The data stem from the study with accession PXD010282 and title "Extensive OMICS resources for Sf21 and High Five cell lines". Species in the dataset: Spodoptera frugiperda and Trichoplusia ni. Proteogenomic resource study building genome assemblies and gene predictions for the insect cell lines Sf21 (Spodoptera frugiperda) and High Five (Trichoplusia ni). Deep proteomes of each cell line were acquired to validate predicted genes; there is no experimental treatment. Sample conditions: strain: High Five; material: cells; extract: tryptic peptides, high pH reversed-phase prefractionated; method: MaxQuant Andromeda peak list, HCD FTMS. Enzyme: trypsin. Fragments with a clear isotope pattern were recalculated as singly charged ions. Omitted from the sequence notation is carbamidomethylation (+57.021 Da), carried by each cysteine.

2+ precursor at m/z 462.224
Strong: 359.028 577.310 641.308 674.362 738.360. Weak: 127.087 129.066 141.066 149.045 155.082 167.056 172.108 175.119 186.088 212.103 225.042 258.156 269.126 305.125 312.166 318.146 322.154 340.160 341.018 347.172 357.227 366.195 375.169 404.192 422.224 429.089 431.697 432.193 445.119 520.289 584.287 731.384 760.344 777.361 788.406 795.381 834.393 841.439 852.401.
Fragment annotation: 127.087 [internal GP-CO], 129.066 [b_2], 155.082 [internal GP], 175.119 [y_1], 186.088 [b_3], 212.103 [internal GGP], 258.156 [y_2-CH4SO], 269.126 [internal GGPG], 305.125 [y_2-NH3], 312.166 [a_5], 318.146 [internal PGY], 322.154 [y_2], 340.160 [b_5], 357.227 [y_3-CH4SO], 375.169 [internal GPGY], 404.192 [y_3-NH3], 520.289 [y_4-CH4SO], 577.310 [y_5-CH4SO], 584.287 [y_4], 641.308 [y_5], 674.362 [y_6-CH4SO], 731.384 [y_7-CH4SO], 738.360 [y_6], 788.406 [y_8-CH4SO], 795.381 [y_7], 852.401 [y_8]
Call: AGGPGYVM[+15.9949]R
Chance of being right: 99%
Not ruled out: none
Explained intensity: 77%
Precursor neutral mass: 922.433 Da
Order not fixed by the main ion series: Y6-V7